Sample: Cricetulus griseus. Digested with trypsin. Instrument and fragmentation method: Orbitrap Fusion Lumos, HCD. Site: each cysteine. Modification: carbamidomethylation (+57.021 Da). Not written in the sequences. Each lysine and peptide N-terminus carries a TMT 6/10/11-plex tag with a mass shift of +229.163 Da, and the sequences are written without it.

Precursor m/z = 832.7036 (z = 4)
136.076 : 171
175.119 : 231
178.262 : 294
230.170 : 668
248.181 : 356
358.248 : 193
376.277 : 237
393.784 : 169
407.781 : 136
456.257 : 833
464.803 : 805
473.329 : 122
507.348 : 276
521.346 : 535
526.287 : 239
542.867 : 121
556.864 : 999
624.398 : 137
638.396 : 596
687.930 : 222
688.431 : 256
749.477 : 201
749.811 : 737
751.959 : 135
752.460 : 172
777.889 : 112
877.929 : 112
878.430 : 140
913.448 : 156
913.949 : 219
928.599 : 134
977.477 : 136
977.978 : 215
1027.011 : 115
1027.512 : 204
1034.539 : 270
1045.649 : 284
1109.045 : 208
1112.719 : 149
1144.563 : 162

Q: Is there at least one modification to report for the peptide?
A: No, none.

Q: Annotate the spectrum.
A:
m/z 175.119: y1
m/z 456.257: y4
m/z 526.287: y9^2
m/z 777.889: y13^2
m/z 877.929: y15^2
m/z 913.448: y16^2
m/z 977.477: y17^2
m/z 1027.011: y18^2
m/z 358.248: b2^2
m/z 407.781: b3^2
m/z 928.599: b4
m/z 464.803: b4^2
m/z 521.346: b5^2
m/z 1112.719: b6
m/z 556.864: b6^2
m/z 638.396: b7^2
m/z 687.930: b8^2
m/z 751.959: b9^2
m/z 1034.539: y9-NH3
m/z 136.076: imm Y
m/z 230.170: tag ion
m/z 688.431: b8^2 iso1
m/z 752.460: b9^2 iso1
m/z 878.430: y15^2 iso1
m/z 913.949: y16^2 iso1
m/z 977.978: y17^2 iso1
m/z 1027.512: y18^2 iso1

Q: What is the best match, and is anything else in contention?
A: KQVNLAYVQAAECLTEPVNREPPSR
Estimated confidence: 99%

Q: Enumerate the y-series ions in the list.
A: y1, y4, y9, y13, y15, y16, y17 and y18.